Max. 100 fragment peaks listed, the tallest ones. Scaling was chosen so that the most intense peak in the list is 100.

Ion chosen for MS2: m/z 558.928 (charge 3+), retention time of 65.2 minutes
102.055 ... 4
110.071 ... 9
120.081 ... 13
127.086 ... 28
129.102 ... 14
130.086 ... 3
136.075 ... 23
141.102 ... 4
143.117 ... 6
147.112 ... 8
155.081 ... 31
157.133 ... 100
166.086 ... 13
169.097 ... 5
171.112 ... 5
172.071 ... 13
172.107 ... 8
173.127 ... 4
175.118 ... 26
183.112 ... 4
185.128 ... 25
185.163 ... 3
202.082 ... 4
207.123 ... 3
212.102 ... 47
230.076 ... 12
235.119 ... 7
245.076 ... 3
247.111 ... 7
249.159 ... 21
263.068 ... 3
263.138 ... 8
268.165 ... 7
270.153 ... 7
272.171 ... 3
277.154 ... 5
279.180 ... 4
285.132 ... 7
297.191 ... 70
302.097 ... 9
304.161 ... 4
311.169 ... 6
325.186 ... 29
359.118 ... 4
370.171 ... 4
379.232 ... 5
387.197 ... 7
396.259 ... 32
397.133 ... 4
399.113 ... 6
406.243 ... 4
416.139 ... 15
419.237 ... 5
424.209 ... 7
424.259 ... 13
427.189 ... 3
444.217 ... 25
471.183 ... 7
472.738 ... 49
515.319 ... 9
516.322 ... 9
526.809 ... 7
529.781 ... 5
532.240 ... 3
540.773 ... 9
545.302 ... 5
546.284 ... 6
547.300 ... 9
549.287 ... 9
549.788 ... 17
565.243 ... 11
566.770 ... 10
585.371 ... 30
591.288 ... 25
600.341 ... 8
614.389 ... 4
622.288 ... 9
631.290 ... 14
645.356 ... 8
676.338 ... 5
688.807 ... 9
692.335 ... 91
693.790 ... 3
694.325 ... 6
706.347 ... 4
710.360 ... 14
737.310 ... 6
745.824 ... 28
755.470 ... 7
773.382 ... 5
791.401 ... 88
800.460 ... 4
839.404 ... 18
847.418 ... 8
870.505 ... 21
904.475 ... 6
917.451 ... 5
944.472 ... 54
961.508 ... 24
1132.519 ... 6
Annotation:
ion	m/z
y1 +F	166.09
y2 +P	263.14
y3 +R	419.24
y4 +Q	547.30
y5 +Y	710.36
y6 +H	847.42
y6²⁺	424.21
y7 +P	944.47
y7²⁺	472.74
y9²⁺ +GM	566.77
y10²⁺ +E	631.29
y11²⁺ +D	688.81
y12²⁺ +N	745.82
b2 +AI	185.13
y10-H2O²⁺	622.29
y12-NH3²⁺	737.31
a2	157.13
internal-DEG	302.10
internal-NDE	359.12
internal-NDEG	416.14
imm E	102.06
imm H	110.07
imm F	120.08
imm Y	136.08
Top hit: AINDEGMPHYQRPF
Certainty: 0.99
Formula: C74H107N21O22S
Calculated mass: 1673.7620 Da
Backbone bonds with an ion: 11 of 13
Taxon: Marchantia polymorpha
Peptide ends: one end was not made by the enzyme
Stretches of unproven order: A1-I2, G6-M7

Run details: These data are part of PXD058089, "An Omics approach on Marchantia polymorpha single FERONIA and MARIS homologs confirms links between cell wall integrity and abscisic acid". The sample analysed here came from Marchantia polymorpha. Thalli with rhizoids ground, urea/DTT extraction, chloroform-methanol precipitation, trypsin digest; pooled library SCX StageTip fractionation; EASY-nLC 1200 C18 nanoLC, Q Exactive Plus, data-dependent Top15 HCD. Digestion protease: trypsin. MS/MS on Q Exactive Plus, fragmentation by HCD.